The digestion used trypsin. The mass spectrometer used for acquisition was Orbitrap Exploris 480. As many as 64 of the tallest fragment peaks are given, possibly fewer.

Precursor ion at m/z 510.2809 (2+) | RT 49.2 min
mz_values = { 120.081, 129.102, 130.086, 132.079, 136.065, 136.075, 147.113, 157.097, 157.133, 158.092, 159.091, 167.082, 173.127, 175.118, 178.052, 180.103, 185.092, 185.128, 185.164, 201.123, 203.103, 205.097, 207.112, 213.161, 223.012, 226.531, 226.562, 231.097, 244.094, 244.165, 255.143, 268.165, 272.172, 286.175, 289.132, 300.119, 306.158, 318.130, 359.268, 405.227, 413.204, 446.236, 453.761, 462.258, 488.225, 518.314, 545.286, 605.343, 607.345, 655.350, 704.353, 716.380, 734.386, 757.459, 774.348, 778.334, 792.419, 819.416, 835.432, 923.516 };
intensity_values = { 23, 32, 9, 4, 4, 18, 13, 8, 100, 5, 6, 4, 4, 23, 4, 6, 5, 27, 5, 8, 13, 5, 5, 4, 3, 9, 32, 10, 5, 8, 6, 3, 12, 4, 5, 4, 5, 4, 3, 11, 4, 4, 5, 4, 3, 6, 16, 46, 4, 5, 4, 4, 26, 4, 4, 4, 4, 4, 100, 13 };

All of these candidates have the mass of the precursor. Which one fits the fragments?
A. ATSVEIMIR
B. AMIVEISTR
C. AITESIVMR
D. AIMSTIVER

AITESIVMR, candidate C. The b and y ions that match come to 1 for A, 1 for B, 9 for C and 3 for D.

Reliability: 99%
Peak assignments: 175.118 = y1 +R | 306.158 = y2 +M | 405.227 = y3 +V | 518.314 = y4 +I | 605.343 = y5 +S | 734.386 = y6 +E | 835.432 = y7 +T | 185.128 = b2 +AI | 286.175 = b3 +T | 158.092 = y1-NH3 | 289.132 = y2-NH3 | 716.380 = y6-H2O | 268.165 = b3-H2O | 157.133 = a2 | 173.127 = int SI-CO | 185.164 = int IV-CO | 201.123 = int SI | 203.103 = int TE-CO | 213.161 = int IV | 231.097 = int TE | 300.119 = int TES-H2O | 318.130 = int TES